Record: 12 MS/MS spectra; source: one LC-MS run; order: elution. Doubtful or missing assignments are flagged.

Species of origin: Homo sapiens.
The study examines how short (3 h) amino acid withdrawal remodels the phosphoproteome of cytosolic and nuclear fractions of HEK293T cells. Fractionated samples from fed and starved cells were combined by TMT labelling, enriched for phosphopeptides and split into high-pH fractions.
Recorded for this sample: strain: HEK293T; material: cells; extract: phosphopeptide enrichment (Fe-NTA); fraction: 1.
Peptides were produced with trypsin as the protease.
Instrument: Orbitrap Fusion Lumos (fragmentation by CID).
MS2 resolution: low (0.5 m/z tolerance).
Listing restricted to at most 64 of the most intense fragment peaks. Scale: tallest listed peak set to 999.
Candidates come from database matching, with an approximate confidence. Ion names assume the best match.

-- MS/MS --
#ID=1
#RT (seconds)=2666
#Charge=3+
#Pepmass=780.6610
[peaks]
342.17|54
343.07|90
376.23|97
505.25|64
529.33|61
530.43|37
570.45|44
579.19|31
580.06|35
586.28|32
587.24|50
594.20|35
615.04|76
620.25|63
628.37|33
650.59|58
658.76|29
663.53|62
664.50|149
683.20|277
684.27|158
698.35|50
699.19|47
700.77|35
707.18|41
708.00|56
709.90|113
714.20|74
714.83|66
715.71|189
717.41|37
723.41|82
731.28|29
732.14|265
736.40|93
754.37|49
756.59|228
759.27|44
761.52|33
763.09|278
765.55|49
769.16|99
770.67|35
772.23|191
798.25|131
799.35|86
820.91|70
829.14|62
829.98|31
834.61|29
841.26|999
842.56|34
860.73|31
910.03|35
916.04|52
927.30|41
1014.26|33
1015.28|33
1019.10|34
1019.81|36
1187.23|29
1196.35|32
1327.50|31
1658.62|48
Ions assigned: 529.33 = y5+; 586.28 = y6+; 683.20 = y7+; 342.17 = y7++; 798.25 = y8+; 927.30 = y9+; 1014.26 = y10+; 343.07 = b1+; 707.18 = b11++; 772.23 = b12++; 698.35 = b11-H2O++; 763.09 = b12-H2O++ or b12-NH3++
Proposed peptide: [+229.1629]-LPSDTDDS[+79.9663]DASEDPGPGAER
Certainty: weak, 40%
Alternatives: [+229.1629]-LPS[+79.9663]DTDDSDASEDPGPGAER [very weak, 30%]; [+229.1629]-LPSDT[+79.9663]DDSDASEDPGPGAER [very weak, 15%]
The doubt is over which residue is modified.

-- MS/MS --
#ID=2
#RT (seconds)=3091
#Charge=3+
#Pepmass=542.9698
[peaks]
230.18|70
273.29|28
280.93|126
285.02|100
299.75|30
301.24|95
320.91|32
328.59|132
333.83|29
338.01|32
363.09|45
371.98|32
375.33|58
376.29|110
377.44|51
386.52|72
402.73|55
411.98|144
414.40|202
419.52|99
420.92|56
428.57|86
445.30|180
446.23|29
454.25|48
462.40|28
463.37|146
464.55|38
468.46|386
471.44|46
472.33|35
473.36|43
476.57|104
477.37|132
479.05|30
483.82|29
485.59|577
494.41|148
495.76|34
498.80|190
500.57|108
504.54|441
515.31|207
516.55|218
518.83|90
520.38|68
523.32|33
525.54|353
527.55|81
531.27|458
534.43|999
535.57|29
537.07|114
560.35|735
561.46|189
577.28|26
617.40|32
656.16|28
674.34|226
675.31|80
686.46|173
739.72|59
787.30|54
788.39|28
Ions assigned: 376.29 = y1+; 463.37 = y2+; 560.35 = y3+; 280.93 = y3++; 674.34 = y4+; 420.92 = b5++; 477.37 = b6++; 534.43 = b7++; 445.30 = y2-H2O+; 285.02 = b3-H3PO4++; 371.98 = b5-H3PO4++; 468.46 = b6-H2O++; 485.59 = b7-H3PO4++; 525.54 = b7-H2O++; 577.28 = b9-H3PO4++; 471.44 = a2+; 537.07 = precursor-H2O+++; 446.23 = y2-H2O+ 13C; 464.55 = y2+ 13C; 561.46 = y3+ 13C; 675.31 = y4+ 13C
Proposed peptide: [+229.1629]-RLS[+79.9663]SSLNPSK[+229.1629]
Certainty: weak, 55%
Alternatives: [+229.1629]-RLSS[+79.9663]SLNPSK[+229.1629] [weak, 40%]
The doubt is over which residue is modified.

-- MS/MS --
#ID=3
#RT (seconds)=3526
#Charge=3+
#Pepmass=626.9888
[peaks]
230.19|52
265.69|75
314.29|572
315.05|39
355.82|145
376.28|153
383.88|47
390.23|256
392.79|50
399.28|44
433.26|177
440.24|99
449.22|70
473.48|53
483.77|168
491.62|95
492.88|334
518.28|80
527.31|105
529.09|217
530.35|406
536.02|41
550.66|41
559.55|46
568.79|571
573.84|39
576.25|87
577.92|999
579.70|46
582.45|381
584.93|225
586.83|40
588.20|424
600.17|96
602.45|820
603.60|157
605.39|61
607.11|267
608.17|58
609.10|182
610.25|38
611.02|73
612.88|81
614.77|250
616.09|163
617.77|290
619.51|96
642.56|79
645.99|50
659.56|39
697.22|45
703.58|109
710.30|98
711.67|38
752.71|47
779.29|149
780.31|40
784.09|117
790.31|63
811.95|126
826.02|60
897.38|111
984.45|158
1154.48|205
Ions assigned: 376.28 = y1+; 433.26 = y2+; 530.35 = y3+; 265.69 = y3++; 314.29 = y4++; 491.62 = y7++; 527.31 = b2+; 697.22 = b4+; 392.79 = b5++; 897.38 = b6+; 449.22 = b6++; 984.45 = b7+; 492.88 = b7++; 710.30 = y5-H3PO4+; 790.31 = y5-H2O+; 355.82 = y5-H3PO4++; 399.28 = y6-H3PO4++; 483.77 = b7-H2O++; 1154.48 = b9-H3PO4+; 577.92 = b9-H3PO4++; 617.77 = b9-H2O++; 703.58 = b12-H3PO4++
Proposed peptide: [+229.1629]-HC[+57.0215]GLSLSST[+79.9663]PPGK[+229.1629]
Certainty: moderate, 80%
Alternatives: [+229.1629]-HC[+57.0215]GLSLSS[+79.9663]TPPGK[+229.1629] [very weak, 15%]
The doubt is over which residue is modified.

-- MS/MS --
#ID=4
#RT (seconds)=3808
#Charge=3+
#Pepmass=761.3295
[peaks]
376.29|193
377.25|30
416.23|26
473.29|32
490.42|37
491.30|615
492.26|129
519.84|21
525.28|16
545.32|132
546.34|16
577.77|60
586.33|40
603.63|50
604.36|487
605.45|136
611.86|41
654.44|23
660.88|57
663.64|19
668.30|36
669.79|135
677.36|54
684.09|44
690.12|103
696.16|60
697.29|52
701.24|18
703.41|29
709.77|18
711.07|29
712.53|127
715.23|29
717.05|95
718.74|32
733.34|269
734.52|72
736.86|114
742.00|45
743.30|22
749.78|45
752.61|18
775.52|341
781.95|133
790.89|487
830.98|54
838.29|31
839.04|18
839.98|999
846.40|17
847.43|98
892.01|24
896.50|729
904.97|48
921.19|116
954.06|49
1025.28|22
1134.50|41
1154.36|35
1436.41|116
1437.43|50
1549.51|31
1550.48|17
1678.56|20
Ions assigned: 376.29 = y1+; 491.30 = y2+; 604.36 = y3+; 733.34 = y4+; 416.23 = b2+; 545.32 = b3+; 1025.28 = b7+; 1154.36 = b8+; 577.77 = b8++; 1436.41 = b10+; 718.74 = b10++; 1549.51 = b11+; 775.52 = b11++; 1678.56 = b12+; 839.98 = b12++; 954.06 = b14++; 473.29 = y2-H2O+; 586.33 = y3-H2O+; 669.79 = b10-H3PO4++; 790.89 = b12-H3PO4++; 830.98 = b12-H2O++; 847.43 = b13-H3PO4++; 904.97 = b14-H3PO4++; 896.50 = b13++ or b6+; 377.25 = y1+ 13C; 492.26 = y2+ 13C; 546.34 = b3+ 13C; 605.45 = y3+ 13C; 734.52 = y4+ 13C; 1437.43 = b10+ 13C; 1550.48 = b11+ 13C
Proposed peptide: [+229.1629]-ADEPS[+79.9663]SEES[+79.9663]DLEIDK[+229.1629]
Certainty: weak, 45%
Alternatives: [+229.1629]-ADEPSS[+79.9663]EES[+79.9663]DLEIDK[+229.1629] [weak, 40%]; [+229.1629]-ADEPS[+79.9663]S[+79.9663]EESDLEIDK[+229.1629] [very weak, 10%]
The doubt is over which residue is modified.

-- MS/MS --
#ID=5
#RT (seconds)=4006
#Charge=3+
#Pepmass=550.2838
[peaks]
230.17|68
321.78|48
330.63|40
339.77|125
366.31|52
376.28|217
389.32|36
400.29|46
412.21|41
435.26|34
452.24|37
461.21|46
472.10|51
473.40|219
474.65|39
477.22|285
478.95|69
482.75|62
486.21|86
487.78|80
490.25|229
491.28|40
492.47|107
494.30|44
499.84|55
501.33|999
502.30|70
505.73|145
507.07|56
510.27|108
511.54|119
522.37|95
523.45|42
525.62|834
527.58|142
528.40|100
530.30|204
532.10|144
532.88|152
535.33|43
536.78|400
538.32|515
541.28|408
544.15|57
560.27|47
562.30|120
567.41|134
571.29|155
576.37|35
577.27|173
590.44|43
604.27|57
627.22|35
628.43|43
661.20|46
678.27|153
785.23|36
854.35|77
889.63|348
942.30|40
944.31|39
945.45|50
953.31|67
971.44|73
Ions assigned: 376.28 = y1+; 490.25 = y2+; 577.27 = y3+; 678.27 = y4+; 339.77 = y4++; 389.32 = y5++; 400.29 = b2+; 567.41 = b3+; 785.23 = b5+; 971.44 = b7+; 486.21 = b7++; 536.78 = b8++; 560.27 = y3-NH3+; 532.88 = y8-H2O++; 576.37 = y9-H3PO4++; 854.35 = b6-H2O+; 477.22 = b7-H2O++; 487.78 = b8-H3PO4++; 571.29 = b9-H2O++; 491.28 = y2+ 13C
Proposed peptide: [+229.1629]-IGS[+79.9663]MSSVTSNK[+229.1629]
Certainty: moderate, 70%
Alternatives: [+229.1629]-IGSMS[+79.9663]SVTSNK[+229.1629] [very weak, 25%]
The doubt is over which residue is modified.

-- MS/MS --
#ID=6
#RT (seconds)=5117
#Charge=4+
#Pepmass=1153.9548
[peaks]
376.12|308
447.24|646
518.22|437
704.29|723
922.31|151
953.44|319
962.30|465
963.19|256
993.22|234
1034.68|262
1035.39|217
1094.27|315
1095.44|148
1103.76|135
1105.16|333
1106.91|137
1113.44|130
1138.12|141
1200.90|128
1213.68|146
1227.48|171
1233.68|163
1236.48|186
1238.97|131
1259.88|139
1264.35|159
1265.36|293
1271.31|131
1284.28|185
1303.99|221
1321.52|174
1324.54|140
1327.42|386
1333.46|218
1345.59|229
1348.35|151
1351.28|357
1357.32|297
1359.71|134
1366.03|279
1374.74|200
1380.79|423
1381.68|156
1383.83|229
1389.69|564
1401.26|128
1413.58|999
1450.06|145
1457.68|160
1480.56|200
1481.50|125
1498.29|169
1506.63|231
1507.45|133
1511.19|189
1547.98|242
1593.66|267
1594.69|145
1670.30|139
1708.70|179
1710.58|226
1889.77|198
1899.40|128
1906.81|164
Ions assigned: 376.12 = y1+; 447.24 = y2+; 518.22 = y3+; 704.29 = y5+; 1213.68 = y20++; 1264.35 = y21++; 1345.59 = y22++; 922.31 = b6+; 993.22 = b7+; 1236.48 = b9+; 1351.28 = b10+; 1480.56 = b11+; 1593.66 = b12+; 1708.70 = b13+; 962.30 = b15++; 1094.27 = b17++; 1357.32 = b22++; 1450.06 = b24++; 1506.63 = b25++; 1899.40 = y33-H3PO4++; 1333.46 = b10-H2O+; 1401.26 = b24-H3PO4++; 1457.68 = b25-H3PO4++; 1670.30 = b28-H3PO4++; 1889.77 = b31-H2O++; 1481.50 = b11+ 13C; 1594.69 = b12+ 13C
Proposed peptide: [+229.1629]-EDEDGM[+15.9949]ANEDELDNTYTGS[+79.9663]GDEDALS[+79.9663]EEDDELGEAAK[+229.1629]
Certainty: moderate, 65%
Alternatives: [+229.1629]-EDEDGM[+15.9949]ANEDELDNTYT[+79.9663]GSGDEDALS[+79.9663]EEDDELGEAAK[+229.1629] [very weak, 15%]; none of these [very weak, 20%]
The doubt is over which residue is modified.

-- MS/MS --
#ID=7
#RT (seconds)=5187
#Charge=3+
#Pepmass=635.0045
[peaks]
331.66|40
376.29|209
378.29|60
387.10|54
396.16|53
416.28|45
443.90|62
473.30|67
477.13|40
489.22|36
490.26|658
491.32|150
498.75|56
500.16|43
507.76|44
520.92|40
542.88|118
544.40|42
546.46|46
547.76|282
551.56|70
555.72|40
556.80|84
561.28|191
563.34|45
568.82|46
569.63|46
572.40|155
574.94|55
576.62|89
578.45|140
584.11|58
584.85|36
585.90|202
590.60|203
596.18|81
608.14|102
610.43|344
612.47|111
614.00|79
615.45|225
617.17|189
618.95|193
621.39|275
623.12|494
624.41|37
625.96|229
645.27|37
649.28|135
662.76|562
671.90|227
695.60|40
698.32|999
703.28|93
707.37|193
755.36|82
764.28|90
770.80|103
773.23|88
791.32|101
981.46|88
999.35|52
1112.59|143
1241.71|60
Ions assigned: 376.29 = y1+; 490.26 = y2+; 561.28 = y3+; 791.32 = y5+; 416.28 = b2+; 563.34 = b3+; 999.35 = b7+; 500.16 = b7++; 1112.59 = b8+; 556.80 = b8++; 1241.71 = b9+; 621.39 = b9++; 671.90 = b10++; 707.37 = b11++; 764.28 = b12++; 473.30 = y2-NH3+; 544.40 = y3-NH3+; 443.90 = y6-H2O++; 542.88 = y8-H2O++; 695.60 = y11-H3PO4++; 703.28 = b5-H3PO4+; 981.46 = b7-H2O+; 507.76 = b8-H3PO4++; 547.76 = b8-H2O++; 572.40 = b9-H3PO4++; 612.47 = b9-H2O++; 623.12 = b10-H3PO4++; 698.32 = b11-H2O++; 755.36 = b12-H2O++; 662.76 = b10-H2O++ or y4+; 491.32 = y2+ 13C
Proposed peptide: [+229.1629]-SVFGT[+79.9663]PTLETANK[+229.1629]
Certainty: very strong, 99%
Theoretical neutral mass: 1901.9905 Da
Intensity explained: 64%

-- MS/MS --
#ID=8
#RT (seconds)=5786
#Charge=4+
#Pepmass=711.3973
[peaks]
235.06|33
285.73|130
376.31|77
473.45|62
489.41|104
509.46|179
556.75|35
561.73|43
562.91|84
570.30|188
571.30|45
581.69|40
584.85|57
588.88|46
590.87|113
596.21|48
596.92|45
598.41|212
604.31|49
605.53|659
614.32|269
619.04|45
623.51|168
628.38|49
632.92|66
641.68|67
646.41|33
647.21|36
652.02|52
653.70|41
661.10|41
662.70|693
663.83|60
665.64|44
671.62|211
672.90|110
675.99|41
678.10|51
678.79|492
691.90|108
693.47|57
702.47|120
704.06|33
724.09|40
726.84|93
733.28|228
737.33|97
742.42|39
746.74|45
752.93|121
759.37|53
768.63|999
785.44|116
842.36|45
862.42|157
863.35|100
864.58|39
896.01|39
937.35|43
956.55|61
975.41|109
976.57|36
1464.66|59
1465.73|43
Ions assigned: 376.31 = y1+; 489.41 = y2+; 604.31 = y3+; 733.28 = y4+; 862.42 = y5+; 975.41 = y6+; 556.75 = y7++; 605.53 = y8++; 509.46 = b5++; 614.32 = b7++; 662.70 = b8++; 726.84 = b9++; 623.51 = b12+++; 785.44 = b16+++; 759.37 = y11-H3PO4++; 768.63 = b10-H3PO4++; 590.87 = b12-H3PO4+++; 671.62 = b14-H3PO4+++; 752.93 = b16-H3PO4+++; 863.35 = y5+ 13C; 976.57 = y6+ 13C
Proposed peptide: [+229.1629]-YGPLK[+229.1629]PLPQT[+79.9663]PHLEEDLK[+229.1629]
Certainty: very strong, 99%
Theoretical neutral mass: 2841.5650 Da
Intensity explained: 59%
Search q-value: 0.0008

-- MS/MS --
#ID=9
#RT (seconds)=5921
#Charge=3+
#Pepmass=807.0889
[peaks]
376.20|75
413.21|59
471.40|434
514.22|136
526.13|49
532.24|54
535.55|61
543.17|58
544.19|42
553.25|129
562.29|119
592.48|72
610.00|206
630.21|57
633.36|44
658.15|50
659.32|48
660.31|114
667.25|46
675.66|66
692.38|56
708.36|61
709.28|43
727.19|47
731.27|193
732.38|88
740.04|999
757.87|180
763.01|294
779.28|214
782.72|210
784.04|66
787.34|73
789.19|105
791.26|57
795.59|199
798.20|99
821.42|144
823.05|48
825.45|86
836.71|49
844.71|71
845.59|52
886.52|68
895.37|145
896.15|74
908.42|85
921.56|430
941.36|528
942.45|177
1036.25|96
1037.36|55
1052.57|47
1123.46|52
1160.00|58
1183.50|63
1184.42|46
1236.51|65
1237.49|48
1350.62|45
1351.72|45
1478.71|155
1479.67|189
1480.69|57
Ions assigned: 376.20 = y1+; 543.17 = y2+; 630.21 = y3+; 731.27 = y4+; 941.36 = y6+; 471.40 = y6++; 1183.50 = y8+; 592.48 = y8++; 692.38 = y10++; 708.36 = b4+; 821.42 = b5+; 908.42 = b6+; 1123.46 = b8+; 562.29 = b8++; 1236.51 = b9+; 1350.62 = b10+; 1478.71 = b11+; 740.04 = b11++; 895.37 = b14++; 526.13 = y2-NH3+; 532.24 = y3-H3PO4+; 633.36 = y4-H3PO4+; 921.56 = y15-H3PO4++; 553.25 = b8-H2O++; 610.00 = b9-H2O++; 779.28 = b12-H2O++; 886.52 = b14-H2O++; 732.38 = y4+ 13C; 942.45 = y6+ 13C; 1184.42 = y8+ 13C; 1237.49 = b9+ 13C; 1351.72 = b10+ 13C
Proposed peptide: [+229.1629]-YSDLLSQSLNQPLTSS[+79.9663]K[+229.1629]
Certainty: moderate, 80%
Alternatives: [+229.1629]-YSDLLSQSLNQPLTS[+79.9663]SK[+229.1629] [very weak, 15%]
The doubt is over which residue is modified.

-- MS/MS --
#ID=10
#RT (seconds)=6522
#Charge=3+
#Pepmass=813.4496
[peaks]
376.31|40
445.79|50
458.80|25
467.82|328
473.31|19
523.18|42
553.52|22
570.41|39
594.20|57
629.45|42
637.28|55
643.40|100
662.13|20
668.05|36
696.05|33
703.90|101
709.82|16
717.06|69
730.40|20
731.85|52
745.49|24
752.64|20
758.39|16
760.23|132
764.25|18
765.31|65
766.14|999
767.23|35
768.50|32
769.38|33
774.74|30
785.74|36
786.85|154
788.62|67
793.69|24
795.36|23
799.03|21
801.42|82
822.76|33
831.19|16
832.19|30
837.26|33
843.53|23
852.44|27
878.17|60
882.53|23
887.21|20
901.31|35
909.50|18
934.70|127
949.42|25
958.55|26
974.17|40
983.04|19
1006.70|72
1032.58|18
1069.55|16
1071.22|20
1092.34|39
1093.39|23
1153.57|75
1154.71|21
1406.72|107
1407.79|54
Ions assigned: 376.31 = y1+; 523.18 = y2+; 637.28 = y3+; 765.31 = y4+; 1006.70 = y7+; 1153.57 = y8+; 1406.72 = y11+; 703.90 = y11++; 570.41 = b3+; 643.40 = b10++; 717.06 = b11++; 745.49 = b12++; 901.31 = b15++; 958.55 = b16++; 467.82 = b7-H3PO4++; 668.05 = b11-H3PO4++; 731.85 = b13-H3PO4++; 788.62 = b14-H3PO4++; 852.44 = b15-H3PO4++; 934.70 = y15++ or b7-H3PO4+; 1154.71 = y8+ 13C; 1407.79 = y11+ 13C
Proposed peptide: [+229.1629]-ALRPPTS[+79.9663]PGVFGALQNFK[+229.1629]
Certainty: strong, 85%
Alternatives: [+229.1629]-ALRPPT[+79.9663]SPGVFGALQNFK[+229.1629] [very weak, 15%]
The doubt is over which residue is modified.
Theoretical neutral mass: 2437.3289 Da
Intensity explained: 39%

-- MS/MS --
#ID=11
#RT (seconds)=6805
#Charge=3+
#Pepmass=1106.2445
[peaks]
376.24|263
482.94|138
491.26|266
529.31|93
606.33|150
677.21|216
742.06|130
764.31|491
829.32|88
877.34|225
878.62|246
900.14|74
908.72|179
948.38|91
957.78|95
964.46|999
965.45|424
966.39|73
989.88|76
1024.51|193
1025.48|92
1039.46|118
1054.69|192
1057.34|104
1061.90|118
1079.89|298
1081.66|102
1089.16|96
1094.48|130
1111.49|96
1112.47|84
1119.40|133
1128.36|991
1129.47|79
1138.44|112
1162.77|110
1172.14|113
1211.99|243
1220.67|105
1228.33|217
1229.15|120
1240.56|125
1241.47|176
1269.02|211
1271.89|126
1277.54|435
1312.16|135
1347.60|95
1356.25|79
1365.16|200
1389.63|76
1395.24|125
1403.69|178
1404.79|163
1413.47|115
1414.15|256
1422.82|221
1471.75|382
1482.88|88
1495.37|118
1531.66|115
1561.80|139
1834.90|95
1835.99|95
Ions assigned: 376.24 = y1+; 491.26 = y2+; 606.33 = y3+; 677.21 = y4+; 764.31 = y5+; 877.34 = y6+; 1024.51 = y7+; 1111.49 = y8+; 1240.56 = y9+; 1403.69 = y10+; 1561.80 = y12+; 1834.90 = y15+; 1079.89 = y18++; 1128.36 = y19++; 529.31 = b3+; 1482.88 = b11+; 742.06 = b11++; 878.62 = b14++; 957.78 = b16++; 1039.46 = b17++; 1220.67 = b20++; 1277.54 = b21++; 1356.25 = b23++; 1414.15 = b24++; 1162.77 = y20-H3PO4++; 1389.63 = y24-H3PO4++; 482.94 = b7-H3PO4++; 908.72 = b16-H3PO4++; 989.88 = b17-H3PO4++; 1054.69 = b18-H3PO4++; 1228.33 = b21-H3PO4++; 1365.16 = b24-H3PO4++; 964.46 = y25-H3PO4+++ or b7-H3PO4+; 1094.48 = y8-NH3+ or b18-H2O++; 1271.89 = b22-H3PO4++ or b10-H3PO4+; 1312.16 = b22-NH3++ or b22-H2O++; 1025.48 = y7+ 13C; 1112.47 = y8+ 13C; 1404.79 = y10+ 13C; 1835.99 = y15+ 13C
Proposed peptide: [+229.1629]-VLSPLRS[+79.9663]PPLIGSESAYESFLSADDK[+229.1629]
Certainty: strong, 85%
Alternatives: [+229.1629]-VLS[+79.9663]PLRSPPLIGSESAYESFLSADDK[+229.1629] [very weak, 10%]
The doubt is over which residue is modified.
Theoretical neutral mass: 3315.7045 Da
Intensity explained: 70%
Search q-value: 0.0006

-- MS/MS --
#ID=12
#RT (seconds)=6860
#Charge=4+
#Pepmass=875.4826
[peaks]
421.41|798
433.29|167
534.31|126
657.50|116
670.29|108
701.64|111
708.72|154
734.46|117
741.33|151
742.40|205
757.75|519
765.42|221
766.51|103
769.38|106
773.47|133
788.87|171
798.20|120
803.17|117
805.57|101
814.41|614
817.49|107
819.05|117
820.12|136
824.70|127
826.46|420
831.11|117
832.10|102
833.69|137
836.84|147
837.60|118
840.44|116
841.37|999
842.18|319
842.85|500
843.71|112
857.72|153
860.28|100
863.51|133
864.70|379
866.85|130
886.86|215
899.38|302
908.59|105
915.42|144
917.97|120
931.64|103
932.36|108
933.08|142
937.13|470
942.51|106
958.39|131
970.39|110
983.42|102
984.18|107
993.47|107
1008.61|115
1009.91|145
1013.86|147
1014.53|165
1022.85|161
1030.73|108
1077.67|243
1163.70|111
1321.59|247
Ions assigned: 433.29 = y2+; 534.31 = y3+; 841.37 = y6+; 421.41 = y6++; 842.85 = y15++; 937.13 = y17++; 993.47 = y18++; 670.29 = b4+; 741.33 = b5+; 798.20 = b6+; 1008.61 = b8+; 842.18 = y6+ 13C
Proposed peptide: [+229.1629]-LPMVAGPLS[+79.9663]PQLLTSPFPSVASSAPPLTGK[+229.1629]
Certainty: strong, 85%
Alternatives: none of these [very weak, 15%]
Theoretical neutral mass: 3497.9015 Da
Intensity explained: 32%
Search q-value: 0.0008